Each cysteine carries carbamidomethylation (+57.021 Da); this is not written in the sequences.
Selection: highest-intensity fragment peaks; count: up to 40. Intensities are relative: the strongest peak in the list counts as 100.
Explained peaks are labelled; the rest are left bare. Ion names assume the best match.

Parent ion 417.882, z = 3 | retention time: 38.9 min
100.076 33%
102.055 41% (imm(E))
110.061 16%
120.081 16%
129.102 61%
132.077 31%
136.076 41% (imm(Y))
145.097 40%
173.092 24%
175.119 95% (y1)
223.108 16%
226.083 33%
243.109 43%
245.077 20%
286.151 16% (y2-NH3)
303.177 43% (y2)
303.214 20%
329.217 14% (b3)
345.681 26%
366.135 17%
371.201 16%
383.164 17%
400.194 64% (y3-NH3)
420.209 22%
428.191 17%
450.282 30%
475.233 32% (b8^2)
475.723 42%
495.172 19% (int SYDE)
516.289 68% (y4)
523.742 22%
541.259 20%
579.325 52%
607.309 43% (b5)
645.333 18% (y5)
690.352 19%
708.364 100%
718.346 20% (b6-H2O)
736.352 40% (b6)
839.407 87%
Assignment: KISYDEVNQR
Reliability: near certain, 99%
Cleavage: one end was not made by the enzyme | Order not fixed by the main ion series: K1-S3, Y4-D5, V7-N8

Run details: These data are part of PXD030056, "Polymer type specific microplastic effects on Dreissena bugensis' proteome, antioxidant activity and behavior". The sample analysed here came from Dreissena rostriformis bugensis. Sample details: material: digestive gland. Digested with trypsin. The instrument was Q Exactive HF-X.